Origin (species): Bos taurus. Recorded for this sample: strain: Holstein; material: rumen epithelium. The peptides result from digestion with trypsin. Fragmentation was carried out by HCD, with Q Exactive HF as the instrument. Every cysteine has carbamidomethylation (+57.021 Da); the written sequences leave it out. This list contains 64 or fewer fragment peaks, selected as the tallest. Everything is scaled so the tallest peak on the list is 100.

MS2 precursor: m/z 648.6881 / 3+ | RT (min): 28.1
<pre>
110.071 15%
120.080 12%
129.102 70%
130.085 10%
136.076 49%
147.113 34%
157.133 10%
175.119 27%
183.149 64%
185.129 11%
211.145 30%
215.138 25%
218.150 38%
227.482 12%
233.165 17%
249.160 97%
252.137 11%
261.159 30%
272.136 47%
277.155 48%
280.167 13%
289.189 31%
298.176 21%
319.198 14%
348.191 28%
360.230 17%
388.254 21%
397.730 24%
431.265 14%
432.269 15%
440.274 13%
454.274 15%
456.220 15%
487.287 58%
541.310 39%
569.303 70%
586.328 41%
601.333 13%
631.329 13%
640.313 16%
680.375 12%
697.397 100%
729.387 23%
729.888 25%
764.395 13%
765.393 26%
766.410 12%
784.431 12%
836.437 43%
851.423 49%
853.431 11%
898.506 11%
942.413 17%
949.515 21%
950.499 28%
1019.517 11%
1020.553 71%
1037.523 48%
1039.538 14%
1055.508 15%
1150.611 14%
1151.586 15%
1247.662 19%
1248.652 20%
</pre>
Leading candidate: RDPSLKPLSVSYNPATAK
Match confidence: 99%
Modified residues: none
Elemental formula: C86H142N24O27
Calculated mass: 1943.0476 Da
Intensity explained: 49%
Explained peaks:
<pre>
110.071 15% (n/a)
120.080 12% (n/a)
129.102 70% (y1-H2O)
130.085 10% (y1-NH3)
136.076 49% (Y immonium)
147.113 34% (y1)
157.133 10% (n/a)
175.119 27% (n/a)
183.149 64% (n/a)
185.129 11% (n/a)
211.145 30% (n/a)
215.138 25% (n/a)
218.150 38% (y2)
227.482 12% (n/a)
233.165 17% (n/a)
249.160 97% (n/a)
252.137 11% (n/a)
261.159 30% (n/a)
272.136 47% (b2)
277.155 48% (n/a)
280.167 13% (int(PSL-H2O))
289.189 31% (n/a)
298.176 21% (int(PSL))
319.198 14% (y3)
348.191 28% (n/a)
360.230 17% (n/a)
388.254 21% (n/a)
397.730 24% (b7(2+))
431.265 14% (n/a)
432.269 15% (n/a)
440.274 13% (n/a)
454.274 15% (b8(2+))
456.220 15% (b4)
487.287 58% (y5)
541.310 39% (a5)
569.303 70% (b5)
586.328 41% (n/a)
601.333 13% (y6)
631.329 13% (n/a)
640.313 16% (n/a)
680.375 12% (b6-NH3)
697.397 100% (b6)
729.387 23% (b13(2+))
729.888 25% (b13(2+)+i)
764.395 13% (y7)
765.393 26% (n/a)
766.410 12% (n/a)
784.431 12% (n/a)
836.437 43% (n/a)
851.423 49% (y8)
853.431 11% (n/a)
898.506 11% (n/a)
942.413 17% (n/a)
949.515 21% (n/a)
950.499 28% (y9)
1019.517 11% (y10-H2O)
1020.553 71% (n/a)
1037.523 48% (y10)
1039.538 14% (n/a)
1055.508 15% (n/a)
1150.611 14% (y11)
1151.586 15% (n/a)
1247.662 19% (y12)
1248.652 20% (n/a)
</pre>
Probable co-eluting peptide: YIAIASTTVETK, charge 2, m/z 648.86; its peaks: b2 277.155, b3 348.191, y8 836.437, y9 949.515, y10 1020.553